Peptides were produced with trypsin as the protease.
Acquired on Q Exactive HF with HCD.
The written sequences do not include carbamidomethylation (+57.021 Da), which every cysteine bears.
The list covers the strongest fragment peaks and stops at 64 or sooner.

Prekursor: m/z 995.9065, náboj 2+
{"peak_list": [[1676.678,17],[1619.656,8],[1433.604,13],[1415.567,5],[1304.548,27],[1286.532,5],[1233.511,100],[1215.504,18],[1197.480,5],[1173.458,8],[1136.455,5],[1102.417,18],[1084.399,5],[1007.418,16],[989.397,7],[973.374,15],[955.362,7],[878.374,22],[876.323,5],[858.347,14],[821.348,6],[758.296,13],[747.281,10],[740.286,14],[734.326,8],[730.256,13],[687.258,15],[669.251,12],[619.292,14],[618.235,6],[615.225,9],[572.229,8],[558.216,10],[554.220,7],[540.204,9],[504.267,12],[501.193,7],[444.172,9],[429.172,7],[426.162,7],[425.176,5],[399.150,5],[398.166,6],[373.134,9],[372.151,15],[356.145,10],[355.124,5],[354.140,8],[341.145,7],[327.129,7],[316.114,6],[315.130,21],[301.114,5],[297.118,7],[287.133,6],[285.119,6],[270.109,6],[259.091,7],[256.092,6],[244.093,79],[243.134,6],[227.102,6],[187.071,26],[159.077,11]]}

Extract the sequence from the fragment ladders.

Since the precursor at m/z 995.9065 has charge 2+, its neutral mass is 1989.798 Da.

The y series goes from the C-terminus, and its starting value is water plus a proton (19.018):
y 504.267: +485.249 = a stretch that the mass alone does not identify
y 619.292: +115.025 = D
y 734.326: +115.034 = D
y 821.348: +87.022 = S
y 878.374: +57.026 = G
y 1007.418: +129.044 = E
y 1136.455: +129.037 = E
y 1233.511: +97.056 = P
y 1304.548: +71.037 = A
y 1433.604: +129.056 = E
y 1619.656: +186.052 = a mass that would fit A + D, or E + G
y 1676.678: +57.022 = G
From the last y ion up to MH+: 314.13 = a mass that would fit Q + W

The b series is read from the N-terminus and starts from a proton (1.007):
b 187.071: +186.064 = a mass that would fit W, or A + D, or E + G
b 244.093: +57.022 = G
b 315.130: +71.037 = A
b 372.151: +57.021 = G
b 429.172: +57.021 = G
b 558.216: +129.044 = E
b 687.258: +129.042 = E
b 758.296: +71.038 = A

Together the steps give <gap 186.064>GAGGEEAPEEGSDD<gap 485.249>, with each open stretch written as its mass.

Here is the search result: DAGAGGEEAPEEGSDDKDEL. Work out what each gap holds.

DA accounts for the 186.064 gap (calc. 186.064).
KDEL accounts for the 485.249 gap (calc. 485.249).
Peptide mass: 1989.792 Da (calculated).

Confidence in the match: very high, 99%
Assignments: 159.077 = a2 | 187.071 = b2 | 227.102 = int(PE) | 243.134 = y2-18 | 244.093 = b3 | 259.091 = int(EE) | 287.133 = a4 | 297.118 = b4-18 | 315.130 = b4 | 316.114 = int(GEE) | 354.140 = b5-18 | 356.145 = int(PEE) | 372.151 = b5 | 373.134 = int(GGEE) | 429.172 = b6 | 504.267 = y4 | 540.204 = b7-18 | 558.216 = b7 | 615.225 = int(PEEGSD) | 619.292 = y5 | 669.251 = b8-18 | 687.258 = b8 | 734.326 = y6 | 740.286 = b9-18 | 758.296 = b9 | 821.348 = y7 | 878.374 = y8 | 989.397 = y9-18 | 1007.418 = y9 | 1136.455 = y10 | 1215.504 = y11-18 | 1233.511 = y11 | 1286.532 = y12-18 | 1304.548 = y12 | 1433.604 = y13 | 1619.656 = y15 | 1676.678 = y16